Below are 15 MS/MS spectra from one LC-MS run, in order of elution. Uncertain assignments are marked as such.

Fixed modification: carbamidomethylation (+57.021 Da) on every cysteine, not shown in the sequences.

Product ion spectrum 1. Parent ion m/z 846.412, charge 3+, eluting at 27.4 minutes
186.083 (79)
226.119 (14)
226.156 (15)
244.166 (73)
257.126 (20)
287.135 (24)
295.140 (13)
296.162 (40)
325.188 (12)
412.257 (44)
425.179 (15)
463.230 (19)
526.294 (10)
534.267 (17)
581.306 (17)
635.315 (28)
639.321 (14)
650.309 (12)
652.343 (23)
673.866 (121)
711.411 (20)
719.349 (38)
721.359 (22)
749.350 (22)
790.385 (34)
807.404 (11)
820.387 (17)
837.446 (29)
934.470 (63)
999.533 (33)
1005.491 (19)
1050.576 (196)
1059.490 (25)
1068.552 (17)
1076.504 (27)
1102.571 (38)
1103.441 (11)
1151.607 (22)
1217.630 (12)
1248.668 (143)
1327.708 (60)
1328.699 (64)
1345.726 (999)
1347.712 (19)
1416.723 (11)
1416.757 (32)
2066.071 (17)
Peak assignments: y_2 +PK (244.166), y_4 +PA (412.257), y_7 +GNK (711.411), y_10 +PNQ (1050.576), y_11 +T (1151.607), y_12 +P (1248.668), y_13 +P (1345.726), y_14 +A (1416.757), b_3 +NAT (287.135), y_2-H2O (226.156), y_13-H2O (1327.708), y_13-NH3 (1328.699), y_21-H3PO4 (2066.071), b_11-H2O (1103.441), int(PQ) (226.119), int(ANA) (257.126), int(PPT) (296.162), int(PQV) (325.188), int(PQVANA) (581.306), int(PPTPNQ) (635.315), int(PNQGNK) (639.321)
Proposed sequence: NATSS(ph)PQVANAAPPTPNQGNKPAPK
Posterior probability: 0.70
Could also be: NATS(ph)SPQVANAAPPTPNQGNKPAPK (prob. 0.15)

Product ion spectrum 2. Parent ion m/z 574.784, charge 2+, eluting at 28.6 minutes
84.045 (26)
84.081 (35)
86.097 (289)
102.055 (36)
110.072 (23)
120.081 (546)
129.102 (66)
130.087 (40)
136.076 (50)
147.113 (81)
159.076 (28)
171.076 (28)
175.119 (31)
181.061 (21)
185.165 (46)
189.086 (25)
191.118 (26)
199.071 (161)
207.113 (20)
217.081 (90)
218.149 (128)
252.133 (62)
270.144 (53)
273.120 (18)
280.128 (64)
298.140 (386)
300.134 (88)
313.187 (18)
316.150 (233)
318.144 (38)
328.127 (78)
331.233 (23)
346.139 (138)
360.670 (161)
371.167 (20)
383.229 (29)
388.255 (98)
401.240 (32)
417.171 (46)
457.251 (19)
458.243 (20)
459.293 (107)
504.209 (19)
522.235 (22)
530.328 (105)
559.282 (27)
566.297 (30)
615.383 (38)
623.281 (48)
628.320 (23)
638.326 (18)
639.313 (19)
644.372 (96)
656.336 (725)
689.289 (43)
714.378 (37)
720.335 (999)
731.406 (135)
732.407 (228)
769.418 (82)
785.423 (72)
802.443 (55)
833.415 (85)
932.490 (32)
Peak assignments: none made
Proposed sequence: no reliable match

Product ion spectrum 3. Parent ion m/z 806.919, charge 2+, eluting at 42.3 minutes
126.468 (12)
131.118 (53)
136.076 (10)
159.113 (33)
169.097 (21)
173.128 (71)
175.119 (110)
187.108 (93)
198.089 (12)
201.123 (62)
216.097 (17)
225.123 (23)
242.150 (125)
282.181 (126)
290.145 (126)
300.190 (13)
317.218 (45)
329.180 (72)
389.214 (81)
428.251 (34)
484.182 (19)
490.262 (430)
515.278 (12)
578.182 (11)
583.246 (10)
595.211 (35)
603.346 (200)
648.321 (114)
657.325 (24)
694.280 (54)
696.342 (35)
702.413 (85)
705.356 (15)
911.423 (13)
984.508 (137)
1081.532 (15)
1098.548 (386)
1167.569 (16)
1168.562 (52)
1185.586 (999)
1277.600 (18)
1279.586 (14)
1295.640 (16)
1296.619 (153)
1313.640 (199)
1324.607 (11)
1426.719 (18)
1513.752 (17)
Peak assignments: y_1 +R (175.119), y_2 +D (290.145), y_3 +V (389.214), y_4 +T (490.262), y_5 +I (603.346), y_6 +V (702.413), y_9 +D(-h2o)GQ (984.508), y_10 +N (1098.548), y_11 +S (1185.586), y_12 +Q (1313.640), y_12^2+ (657.325), y_13 +L (1426.719), y_14 +S (1513.752), b_2 +VS (187.108), b_3 +L (300.190), b_4 +Q (428.251), b_5 +S (515.278), b_9 (911.423), y_10-NH3 (1081.532), y_11-H2O (1167.569), y_11-NH3 (1168.562), y_12-H2O (1295.640), y_12-NH3 (1296.619), y_12-H2O^2+ (648.321), y_13-NH3^2+ (705.356), b_2-H2O (169.097), b_3-H2O (282.181), a_2 (159.113), int(SL-CO) (173.128), int(QS-H2O) (198.089), int(SL) (201.123), int(QS) (216.097), int(LQ) (242.150), int(SLQ) (329.180)
Proposed sequence: VSLQSND(-h2o)GQVITVDR
Posterior probability: 0.85

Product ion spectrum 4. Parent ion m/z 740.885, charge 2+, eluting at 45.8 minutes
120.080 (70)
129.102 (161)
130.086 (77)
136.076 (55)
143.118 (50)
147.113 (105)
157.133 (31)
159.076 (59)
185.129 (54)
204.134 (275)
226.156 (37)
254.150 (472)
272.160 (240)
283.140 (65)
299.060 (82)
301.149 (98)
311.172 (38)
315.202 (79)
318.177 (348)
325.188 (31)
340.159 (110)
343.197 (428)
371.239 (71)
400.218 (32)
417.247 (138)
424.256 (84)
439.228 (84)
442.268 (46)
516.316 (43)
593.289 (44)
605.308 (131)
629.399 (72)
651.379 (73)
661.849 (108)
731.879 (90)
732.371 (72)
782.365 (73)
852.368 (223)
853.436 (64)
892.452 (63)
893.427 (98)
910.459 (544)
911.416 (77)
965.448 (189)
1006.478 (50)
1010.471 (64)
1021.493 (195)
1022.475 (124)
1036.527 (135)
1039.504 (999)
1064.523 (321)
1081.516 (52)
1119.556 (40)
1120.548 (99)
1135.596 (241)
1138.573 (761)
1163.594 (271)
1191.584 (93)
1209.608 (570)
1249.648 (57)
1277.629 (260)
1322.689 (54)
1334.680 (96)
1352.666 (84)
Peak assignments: y_1 +K (147.113), y_2 +G (204.134), y_3 +N (318.177), y_4 +V (417.247), y_5 +V (516.316), y_6 +L (629.399), y_8 +SD(na) (853.436), y_9 +G (910.459), y_10 +E (1039.504), y_11 +V (1138.573), y_12 +A (1209.608), y_12^2+ (605.308), y_13 +I (1322.689), y_13^2+ (661.849), b_2 +GT (159.076), b_3 +I (272.160), b_4 +A (343.197), b_5 +V (442.268), b_9 (852.368), b_10 +L (965.448), b_11 +V (1064.523), b_12 +V (1163.594), b_13 +N (1277.629), y_1-H2O (129.102), y_1-NH3 (130.086), y_3-NH3 (301.149), y_4-NH3 (400.218), y_9-H2O (892.452), y_9-NH3 (893.427), y_10-H2O (1021.493), y_10-NH3 (1022.475), y_11-H2O (1120.548), y_12-H2O (1191.584), b_3-H2O (254.150), b_4-H2O (325.188), b_5-H2O (424.256), a_4 (315.202), a_11 (1036.527), a_12 (1135.596), parent-H2O^2+ (731.879), parent-NH3^2+ (732.371), int(IA-CO) (157.133), int(IA) (185.129)
Proposed sequence: GTIAVEGSDLVVNGK plus a sodium ion in place of a proton (+21.982 Da), site not determined
Posterior probability: 0.90

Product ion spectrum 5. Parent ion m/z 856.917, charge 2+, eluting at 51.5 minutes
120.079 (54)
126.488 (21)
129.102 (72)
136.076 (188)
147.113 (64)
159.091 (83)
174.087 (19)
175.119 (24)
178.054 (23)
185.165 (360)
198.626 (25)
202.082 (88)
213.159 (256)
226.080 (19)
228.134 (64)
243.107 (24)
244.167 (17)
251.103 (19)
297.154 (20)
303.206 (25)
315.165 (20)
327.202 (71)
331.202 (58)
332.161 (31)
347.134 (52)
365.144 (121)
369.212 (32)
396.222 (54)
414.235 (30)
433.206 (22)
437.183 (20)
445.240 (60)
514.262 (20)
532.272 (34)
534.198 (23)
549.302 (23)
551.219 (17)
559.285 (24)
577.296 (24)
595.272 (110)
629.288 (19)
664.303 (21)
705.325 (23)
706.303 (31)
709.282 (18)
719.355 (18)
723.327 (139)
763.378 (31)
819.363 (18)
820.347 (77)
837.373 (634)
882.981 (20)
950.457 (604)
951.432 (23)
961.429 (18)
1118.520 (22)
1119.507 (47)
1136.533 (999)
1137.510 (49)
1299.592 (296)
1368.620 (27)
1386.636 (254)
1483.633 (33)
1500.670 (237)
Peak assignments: y_1 +K (147.113), y_5 (595.272), y_6 +Q (723.327), y_7 +N (837.373), y_8 +I (950.457), y_9 +W (1136.533), y_10 +Y (1299.592), y_11 +S (1386.636), y_12 +N (1500.670), b_2 +VL (213.159), b_3 +N (327.202), b_4 +S (414.235), b_5 +Y (577.296), b_6 +W (763.378), y_1-H2O (129.102), y_6-H2O (705.325), y_6-NH3 (706.303), y_7-H2O (819.363), y_7-NH3 (820.347), y_9-H2O (1118.520), y_9-NH3 (1119.507), y_11-H2O (1368.620), y_12-NH3 (1483.633), b_4-H2O (396.222), b_5-H2O (559.285), a_2 (185.165), a_5 (549.302), int(NS-CO) (174.087), int(NS) (202.082), int(QD(-h2o)) (226.080), int(LN) (228.134), int(NQ) (243.107), int(SY) (251.103), int(LNS-H2O) (297.154), int(LNS) (315.165), int(NSY-H2O) (347.134), int(NSY) (365.144), int(SYW) (437.183), immonium Y (136.076), immonium W (159.091)
Proposed sequence: VLNSYWINQD(-h2o)STYK
Posterior probability: 0.65
Could also be: VLNSYWINQDS(-h2o)TYK (prob. 0.15); VLNSYWINQDST(-h2o)YK (prob. 0.10)

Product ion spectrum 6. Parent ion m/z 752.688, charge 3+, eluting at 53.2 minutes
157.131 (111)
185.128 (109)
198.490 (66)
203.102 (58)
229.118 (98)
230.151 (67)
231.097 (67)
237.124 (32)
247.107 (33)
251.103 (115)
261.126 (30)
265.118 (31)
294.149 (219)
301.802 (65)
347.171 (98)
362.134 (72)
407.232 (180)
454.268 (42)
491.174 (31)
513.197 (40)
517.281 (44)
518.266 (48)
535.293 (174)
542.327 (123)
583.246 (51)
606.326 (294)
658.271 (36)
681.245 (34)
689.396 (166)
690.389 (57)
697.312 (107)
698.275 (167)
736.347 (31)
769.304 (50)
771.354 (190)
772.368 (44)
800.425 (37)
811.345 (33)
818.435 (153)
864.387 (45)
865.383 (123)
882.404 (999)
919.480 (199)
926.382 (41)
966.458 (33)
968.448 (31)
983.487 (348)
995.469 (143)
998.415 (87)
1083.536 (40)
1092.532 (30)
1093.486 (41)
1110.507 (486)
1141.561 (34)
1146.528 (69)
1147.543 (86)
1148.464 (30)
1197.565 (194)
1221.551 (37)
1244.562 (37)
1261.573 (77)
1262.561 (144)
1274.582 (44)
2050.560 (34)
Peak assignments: y_2 +M(ox)K (294.149), y_3 +I (407.232), y_4 +Q (535.293), y_5 +A (606.326), y_8 +TEF (983.487), y_10 +DY (1261.573), b_2 +LA (185.128), b_7 (697.312), b_9 +GQ (882.404), b_10 +I (995.469), b_11 +D (1110.507), y_2-CH4SO (230.151), y_4-H2O (517.281), y_4-NH3 (518.266), y_5-CH4SO (542.327), y_6-CH4SO (689.396), y_7-CH4SO (818.435), y_8-NH3 (966.458), y_10-NH3 (1244.562), b_9-H2O (864.387), b_9-NH3 (865.383), b_11-NH3 (1093.486), a_2 (157.131), int(TE-CO) (203.102), int(ID) (229.118), int(TE) (231.097), int(YT-CO) (237.124), int(YT-H2O) (247.107), int(IM(ox)) (261.126), int(YT) (265.118), int(FAQ) (347.171)
Proposed sequence: LADKN(-nh3)GDGQIDYTEFAQIM(ox)K
Posterior probability: 0.65
Could also be: LADKNGDGQ(-nh3)IDYTEFAQIM(ox)K (prob. 0.05)

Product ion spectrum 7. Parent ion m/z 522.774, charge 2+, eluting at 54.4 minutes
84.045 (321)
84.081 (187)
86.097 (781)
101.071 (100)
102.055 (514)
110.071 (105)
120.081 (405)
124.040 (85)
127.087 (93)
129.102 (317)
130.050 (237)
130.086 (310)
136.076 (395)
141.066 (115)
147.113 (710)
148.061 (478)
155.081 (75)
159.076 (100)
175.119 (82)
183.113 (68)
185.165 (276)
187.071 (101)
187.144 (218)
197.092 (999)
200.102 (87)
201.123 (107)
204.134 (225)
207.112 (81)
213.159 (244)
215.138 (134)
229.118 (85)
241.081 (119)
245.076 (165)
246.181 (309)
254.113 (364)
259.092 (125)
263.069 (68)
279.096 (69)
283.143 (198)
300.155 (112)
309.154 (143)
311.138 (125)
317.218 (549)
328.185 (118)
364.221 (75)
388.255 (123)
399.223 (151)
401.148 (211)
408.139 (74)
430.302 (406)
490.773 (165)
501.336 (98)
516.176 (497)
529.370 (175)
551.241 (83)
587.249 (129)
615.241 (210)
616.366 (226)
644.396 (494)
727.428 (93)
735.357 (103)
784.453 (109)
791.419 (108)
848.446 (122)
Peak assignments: y_1 +K (147.113), y_2 +V (246.181), y_3 +A (317.218), y_4 +L (430.302), y_5 +V (529.370), y_6 +D (644.396), y_8 +GM(ox) (848.446), b_2 +VN(-nh3) (197.092), b_3 +G (254.113), b_4 +M(ox) (401.148), b_5 +D (516.176), b_6 +V (615.241), y_1-H2O (129.102), y_1-NH3 (130.086), y_8-CH4SO (784.453), b_6-CH4SO (551.241), a_6 (587.249), parent-CH4SO^2+ (490.773), int(VL-CO) (185.165), int(VL) (213.159), int(M(ox)D) (263.069), int(DVL) (328.185), int(DVLA) (399.223), immonium K-NH3 (84.081), immonium L/I (86.097)
Proposed sequence: VN(-nh3)GM(ox)DVLAVK
Posterior probability: 0.75

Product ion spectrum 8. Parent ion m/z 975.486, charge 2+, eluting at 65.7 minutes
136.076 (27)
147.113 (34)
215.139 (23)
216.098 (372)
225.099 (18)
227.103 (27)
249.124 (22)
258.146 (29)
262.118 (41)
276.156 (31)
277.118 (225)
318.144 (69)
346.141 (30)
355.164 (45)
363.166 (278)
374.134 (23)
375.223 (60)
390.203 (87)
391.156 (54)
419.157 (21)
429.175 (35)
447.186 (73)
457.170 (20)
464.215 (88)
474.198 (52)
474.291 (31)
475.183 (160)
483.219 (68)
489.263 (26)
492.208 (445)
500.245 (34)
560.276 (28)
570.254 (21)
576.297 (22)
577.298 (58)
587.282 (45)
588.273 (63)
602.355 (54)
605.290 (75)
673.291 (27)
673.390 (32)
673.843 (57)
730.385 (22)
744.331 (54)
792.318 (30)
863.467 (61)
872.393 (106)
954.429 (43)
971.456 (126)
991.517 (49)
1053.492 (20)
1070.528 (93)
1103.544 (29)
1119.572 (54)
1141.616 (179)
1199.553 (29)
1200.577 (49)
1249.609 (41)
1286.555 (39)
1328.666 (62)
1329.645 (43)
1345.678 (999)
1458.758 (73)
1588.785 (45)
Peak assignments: y_1 +K (147.113), y_2 +E (276.156), y_3 +V (375.223), y_4 +V (474.291), y_5 +Q (602.355), y_6 +A (673.390), y_7 +W(kyn) (863.467), y_8 +Q (991.517), y_9 +Q (1119.572), y_11 +PE (1345.678), y_12 +I (1458.758), b_2 +TN (216.098), b_3 +F (363.166), b_4 +E (492.208), b_5 +I (605.290), y_2-H2O (258.146), y_11-NH3 (1328.666), b_3-NH3 (346.141), b_4-H2O (474.198), b_4-NH3 (475.183), b_5-H2O (587.282), b_5-NH3 (588.273), a_4 (464.215), a_5 (577.298), int(PE) (227.103), int(FE-CO) (249.124), int(NF) (262.118), int(FE) (277.118), int(PEQ) (355.164), int(FEI) (390.203), int(PEQQ) (483.219), int(PEQQW(kyn)) (673.291), int(PEQQW(kyn)A) (744.331)
Proposed sequence: TNFEIPEQQW(kyn)AQVVEK
Posterior probability: 0.90

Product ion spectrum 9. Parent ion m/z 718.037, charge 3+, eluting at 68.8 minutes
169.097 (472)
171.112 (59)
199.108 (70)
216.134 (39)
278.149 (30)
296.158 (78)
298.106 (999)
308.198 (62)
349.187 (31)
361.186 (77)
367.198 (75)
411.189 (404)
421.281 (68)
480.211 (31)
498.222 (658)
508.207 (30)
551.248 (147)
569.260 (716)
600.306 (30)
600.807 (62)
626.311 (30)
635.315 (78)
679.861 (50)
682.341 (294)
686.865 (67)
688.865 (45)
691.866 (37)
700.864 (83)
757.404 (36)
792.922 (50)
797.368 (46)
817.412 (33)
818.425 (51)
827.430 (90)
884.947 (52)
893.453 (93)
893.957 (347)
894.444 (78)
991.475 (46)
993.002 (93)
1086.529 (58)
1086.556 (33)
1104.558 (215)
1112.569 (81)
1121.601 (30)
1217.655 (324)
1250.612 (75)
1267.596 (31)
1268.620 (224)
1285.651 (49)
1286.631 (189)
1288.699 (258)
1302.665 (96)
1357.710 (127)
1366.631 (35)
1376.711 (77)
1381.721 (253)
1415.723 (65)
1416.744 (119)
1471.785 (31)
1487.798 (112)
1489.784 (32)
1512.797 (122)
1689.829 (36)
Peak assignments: none made
Proposed sequence: no reliable match

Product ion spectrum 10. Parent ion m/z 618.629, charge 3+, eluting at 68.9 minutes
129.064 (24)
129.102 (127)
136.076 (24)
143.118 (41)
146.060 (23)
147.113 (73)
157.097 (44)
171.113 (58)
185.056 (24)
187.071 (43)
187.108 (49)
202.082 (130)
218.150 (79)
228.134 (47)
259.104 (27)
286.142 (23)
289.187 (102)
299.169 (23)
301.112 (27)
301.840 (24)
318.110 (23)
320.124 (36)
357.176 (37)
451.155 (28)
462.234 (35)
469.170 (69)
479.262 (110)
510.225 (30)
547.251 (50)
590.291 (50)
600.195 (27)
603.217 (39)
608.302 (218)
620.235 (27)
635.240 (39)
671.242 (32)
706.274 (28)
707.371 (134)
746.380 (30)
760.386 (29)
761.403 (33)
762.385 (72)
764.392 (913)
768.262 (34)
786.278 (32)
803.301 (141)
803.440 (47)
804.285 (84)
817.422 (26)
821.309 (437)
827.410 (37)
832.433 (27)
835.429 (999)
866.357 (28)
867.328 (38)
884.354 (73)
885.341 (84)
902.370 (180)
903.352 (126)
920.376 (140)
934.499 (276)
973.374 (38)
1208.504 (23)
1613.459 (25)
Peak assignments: y_1 +K (147.113), y_2 +A (218.150), y_3 +A (289.187), y_4 +W(kyn) (479.262), y_5 +E (608.302), y_6 +V (707.371), y_7 +G (764.392), y_8 +A (835.429), y_9 +V (934.499), b_2 +SN (202.082), b_3 +G (259.104), b_7 (635.240), b_8 +A (706.274), b_9 +D (821.309), b_10 +V (920.376), y_1-H2O (129.102), y_4-NH3 (462.234), y_5-H2O (590.291), y_7-H2O (746.380), y_8-H2O (817.422), b_2-NH3 (185.056), b_9-H2O (803.301), b_9-NH3 (804.285), b_10-H2O (902.370), b_10-NH3 (903.352), int(AG) (129.064), int(VA-CO) (143.118), int(GV) (157.097), int(VA) (171.113), int(AD) (187.071), int(VAG) (228.134), int(ADV) (286.142), int(MAD) (318.110), int(EW(kyn)) (320.124), int(AGVE) (357.176)
Proposed sequence: SNGSGTMADVVAGVEW(kyn)AAK
Posterior probability: 0.90

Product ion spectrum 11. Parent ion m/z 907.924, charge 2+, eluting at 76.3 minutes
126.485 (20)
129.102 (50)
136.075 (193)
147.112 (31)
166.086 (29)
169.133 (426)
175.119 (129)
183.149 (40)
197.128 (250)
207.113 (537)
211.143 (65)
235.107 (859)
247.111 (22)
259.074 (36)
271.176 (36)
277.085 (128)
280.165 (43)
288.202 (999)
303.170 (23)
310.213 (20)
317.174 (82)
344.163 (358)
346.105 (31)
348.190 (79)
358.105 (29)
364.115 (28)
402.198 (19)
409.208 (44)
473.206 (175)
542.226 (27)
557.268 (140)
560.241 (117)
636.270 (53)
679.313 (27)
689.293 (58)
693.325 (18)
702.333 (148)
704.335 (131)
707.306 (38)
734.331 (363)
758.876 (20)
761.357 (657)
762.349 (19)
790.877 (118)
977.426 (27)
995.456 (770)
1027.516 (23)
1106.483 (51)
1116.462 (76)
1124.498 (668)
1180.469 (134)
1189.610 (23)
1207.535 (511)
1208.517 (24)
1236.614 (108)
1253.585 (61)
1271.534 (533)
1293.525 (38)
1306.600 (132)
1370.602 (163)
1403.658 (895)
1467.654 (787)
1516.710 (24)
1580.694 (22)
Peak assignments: y_1 +R (175.119), y_2 +L (288.202), y_5 +N(-nh3)GD (557.268), y_6 +F (704.335), y_7 +G (761.357), y_9 +SF (995.456), y_10 +E (1124.498), y_11 +M(ox) (1271.534), y_11^2+ (636.270), y_12 +V (1370.602), y_13 +P (1467.654), y_13^2+ (734.331), y_14^2+ +L (790.877), b_2 +AY (235.107), b_3 +L (348.190), y_2-NH3 (271.176), y_10-H2O (1106.483), y_11-CH4SO (1207.535), y_12-CH4SO (1306.600), y_13-CH4SO (1403.658), y_13-CH4SO^2+ (702.333), y_14-CH4SO^2+ (758.876), a_2 (207.113), int(PV-CO) (169.133), int(LP-CO) (183.149), int(PV) (197.128), int(LP) (211.143), int(VM(ox)) (247.111), int(M(ox)E-H2O) (259.074), int(M(ox)E) (277.085), int(LPV) (310.213), int(PVM(ox)) (344.163), int(M(ox)ES-H2O) (346.105), int(M(ox)ES) (364.115), int(PVM(ox)E) (473.206), int(PVM(ox)ES) (560.241), int(PVM(ox)ESF) (707.306), immonium Y (136.075)
Proposed sequence: AYLPVM(ox)ESFGFN(-nh3)GDLR
Posterior probability: 0.70

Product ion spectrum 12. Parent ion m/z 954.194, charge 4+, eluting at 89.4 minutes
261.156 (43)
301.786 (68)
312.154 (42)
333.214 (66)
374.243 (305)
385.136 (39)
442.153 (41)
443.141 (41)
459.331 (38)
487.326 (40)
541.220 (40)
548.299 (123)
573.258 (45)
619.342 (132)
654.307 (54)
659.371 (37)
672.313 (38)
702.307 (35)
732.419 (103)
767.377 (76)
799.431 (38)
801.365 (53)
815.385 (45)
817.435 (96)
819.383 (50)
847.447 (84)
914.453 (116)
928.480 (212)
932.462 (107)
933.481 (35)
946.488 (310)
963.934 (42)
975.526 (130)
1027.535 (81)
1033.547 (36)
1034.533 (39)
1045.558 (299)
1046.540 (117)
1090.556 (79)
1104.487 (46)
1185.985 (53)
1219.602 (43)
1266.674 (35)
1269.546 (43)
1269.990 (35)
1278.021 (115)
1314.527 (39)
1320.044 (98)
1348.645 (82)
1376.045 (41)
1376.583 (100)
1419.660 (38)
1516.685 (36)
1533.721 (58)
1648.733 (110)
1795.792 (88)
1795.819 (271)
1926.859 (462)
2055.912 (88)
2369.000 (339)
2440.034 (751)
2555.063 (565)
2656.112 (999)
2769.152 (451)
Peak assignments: y_3 +VSK (333.214), y_5 +SQ (548.299), y_6 +A (619.342), y_7 +L (732.419), y_8 +D (847.447), y_9 +K (975.526), y_10 +D (1090.556), y_11 +E (1219.602), y_12 +E (1348.645), y_13 +A (1419.660), y_14 +N (1533.721), y_14^2+ (767.377), y_15 +D (1648.733), y_16 +F (1795.819), y_17 +M (1926.859), y_17^2+ (963.934), y_18 +E (2055.912), y_21 +D(-h2o)DT (2369.000), y_22 +A (2440.034), y_23 +D (2555.063), y_23^2+ (1278.021), y_24 +T (2656.112), y_25 +L (2769.152), b_3 +IIF (374.243), b_4 +L (487.326), b_6 +GD (659.371), b_8 +GT (817.435), b_9 +E (946.488), b_10 +V (1045.558), y_14-NH3 (1516.685), y_23-NH3^2+ (1269.546), y_24-NH3^2+ (1320.044), y_25-NH3^2+ (1376.583), b_8-H2O (799.431), b_9-H2O (928.480), b_10-H2O (1027.535), a_4 (459.331), int(IF) (261.156), int(D(-h2o)DTE) (443.141)
Proposed sequence: IIFLGDGTEVLTDAD(-h2o)DTEMFDNAEEDKDLASQVSK
Posterior probability: 0.30
Could also be: IIFLGDGTEVLTDADD(-h2o)TEMFDNAEEDKDLASQVSK (prob. 0.30); IIFLGDGTEVLTD(-h2o)ADDTEMFDNAEEDKDLASQVSK (prob. 0.20); IIFLGDGTEVLTDADDT(-h2o)EMFDNAEEDKDLASQVSK (prob. 0.05)

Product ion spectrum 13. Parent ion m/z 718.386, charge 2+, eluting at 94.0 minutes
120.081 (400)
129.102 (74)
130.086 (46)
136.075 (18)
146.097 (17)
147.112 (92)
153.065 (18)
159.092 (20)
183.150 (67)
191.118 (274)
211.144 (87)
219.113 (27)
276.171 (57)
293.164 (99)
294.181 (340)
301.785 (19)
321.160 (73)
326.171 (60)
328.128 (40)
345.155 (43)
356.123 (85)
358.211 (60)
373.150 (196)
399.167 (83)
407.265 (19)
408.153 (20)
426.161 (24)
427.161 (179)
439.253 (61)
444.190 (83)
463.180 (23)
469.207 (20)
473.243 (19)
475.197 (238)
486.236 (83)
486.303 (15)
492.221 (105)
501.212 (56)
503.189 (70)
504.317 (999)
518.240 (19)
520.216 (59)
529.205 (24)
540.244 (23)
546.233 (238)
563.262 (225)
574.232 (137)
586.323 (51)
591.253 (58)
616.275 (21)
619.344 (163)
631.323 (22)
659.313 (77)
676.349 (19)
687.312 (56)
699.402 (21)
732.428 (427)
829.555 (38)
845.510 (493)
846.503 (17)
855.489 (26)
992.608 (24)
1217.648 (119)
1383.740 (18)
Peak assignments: y_1 +K (147.112), y_2 +F (294.181), y_3 +I (407.265), y_4 +P (504.317), y_5 +D (619.344), y_6 +L (732.428), y_7 +I (845.510), y_10 +N(-nh3)QF (1217.648), b_2 +AF (219.113), b_4 +N(-nh3)Q (444.190), b_5 +F (591.253), y_1-H2O (129.102), y_1-NH3 (130.086), y_2-H2O (276.171), y_4-H2O (486.303), b_4-NH3 (427.161), b_5-NH3 (574.232), b_6-NH3 (687.312), a_2 (191.118), a_5 (563.262), int(PI-CO) (183.150), int(PI) (211.144), int(LDP) (326.171), int(PIF) (358.211), int(FN(-nh3)Q) (373.150), int(ILDP) (439.253), int(N(-nh3)QFI) (486.236), int(FN(-nh3)QF) (520.216), immonium F (120.081)
Proposed sequence: AFN(-nh3)QFILDPIFK
Posterior probability: 0.60
Could also be: AFNQ(-nh3)FILDPIFK (prob. 0.10)

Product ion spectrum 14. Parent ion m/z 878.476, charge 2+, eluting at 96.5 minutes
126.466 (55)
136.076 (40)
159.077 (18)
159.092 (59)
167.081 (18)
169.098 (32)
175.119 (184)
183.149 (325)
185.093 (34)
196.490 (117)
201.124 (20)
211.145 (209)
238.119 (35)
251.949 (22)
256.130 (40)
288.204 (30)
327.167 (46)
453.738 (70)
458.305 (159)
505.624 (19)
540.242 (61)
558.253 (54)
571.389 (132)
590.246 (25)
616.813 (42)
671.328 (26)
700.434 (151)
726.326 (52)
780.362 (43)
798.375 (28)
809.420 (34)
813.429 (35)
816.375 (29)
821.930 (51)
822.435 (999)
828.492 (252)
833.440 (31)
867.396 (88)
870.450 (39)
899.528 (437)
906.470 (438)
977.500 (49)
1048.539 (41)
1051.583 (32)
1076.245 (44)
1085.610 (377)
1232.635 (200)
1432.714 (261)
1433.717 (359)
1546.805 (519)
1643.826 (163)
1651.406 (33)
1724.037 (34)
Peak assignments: y_1 +R (175.119), y_2 +I (288.204), y_4 +GL (458.305), y_5 +L (571.389), y_6 +E (700.434), y_7 +Q (828.492), y_8 +A (899.528), y_9 +W (1085.610), y_12 +D(-h2o)YS (1432.714), y_14^2+ +PI (821.930), b_2 +IP (211.145), b_6 (671.328), y_14-NH3^2+ (813.429), a_2 (183.149), int(PID(-h2o)YS) (558.253), immonium Y (136.076), immonium W (159.092), y_12 isotope (1433.717)
Proposed sequence: IPID(-h2o)YSWAQELGLIR
Posterior probability: 0.70
Could also be: IPIDYS(-h2o)WAQELGLIR (prob. 0.15)

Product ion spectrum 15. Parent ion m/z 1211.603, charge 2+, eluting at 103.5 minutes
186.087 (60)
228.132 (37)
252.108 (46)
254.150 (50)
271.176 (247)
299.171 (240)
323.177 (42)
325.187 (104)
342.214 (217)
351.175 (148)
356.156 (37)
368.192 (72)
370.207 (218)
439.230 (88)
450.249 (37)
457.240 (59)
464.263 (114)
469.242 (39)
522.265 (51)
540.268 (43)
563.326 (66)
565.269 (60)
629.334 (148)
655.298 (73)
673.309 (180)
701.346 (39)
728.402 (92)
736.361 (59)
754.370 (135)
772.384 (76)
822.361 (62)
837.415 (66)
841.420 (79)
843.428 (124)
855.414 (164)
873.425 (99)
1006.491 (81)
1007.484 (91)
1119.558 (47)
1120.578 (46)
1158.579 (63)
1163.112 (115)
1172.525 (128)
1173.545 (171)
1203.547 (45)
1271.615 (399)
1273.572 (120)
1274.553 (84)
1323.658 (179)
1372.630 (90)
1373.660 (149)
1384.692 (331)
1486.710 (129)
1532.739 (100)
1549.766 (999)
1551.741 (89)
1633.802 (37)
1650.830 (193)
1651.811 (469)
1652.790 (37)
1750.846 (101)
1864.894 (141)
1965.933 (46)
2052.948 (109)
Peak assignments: y_6 (629.334), y_7 +V (728.402), y_8 +D (843.428), y_9 +Y (1006.491), y_10 +L (1119.558), y_12 +GF (1323.658), y_14 +PE (1549.766), y_15 +T (1650.830), y_17 +DV (1864.894), y_18 +T (1965.933), y_19 +S (2052.948), b_3 +AGG (186.087), b_4 +L (299.171), b_5 +A (370.207), b_6 +S (457.240), b_8 +TD (673.309), b_9 +V (772.384), b_10 +T (873.425), b_6-H2O (439.230), b_7-H2O (540.268), b_8-H2O (655.298), b_9-H2O (754.370), b_10-H2O (855.414), a_4 (271.176), int(GGL) (228.132), int(GGH) (252.108), int(VGGH) (351.175)
Proposed sequence: AGGLASTDVTPEGFLYDVGGHVIF
Posterior probability: 0.99

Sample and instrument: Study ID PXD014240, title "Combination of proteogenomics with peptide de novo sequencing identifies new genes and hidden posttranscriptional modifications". The sample was obtained from Sordaria macrospora. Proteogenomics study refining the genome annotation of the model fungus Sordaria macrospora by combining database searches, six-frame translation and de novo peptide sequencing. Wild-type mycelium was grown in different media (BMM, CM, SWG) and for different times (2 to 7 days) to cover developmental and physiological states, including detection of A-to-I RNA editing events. Digestion protease: trypsin.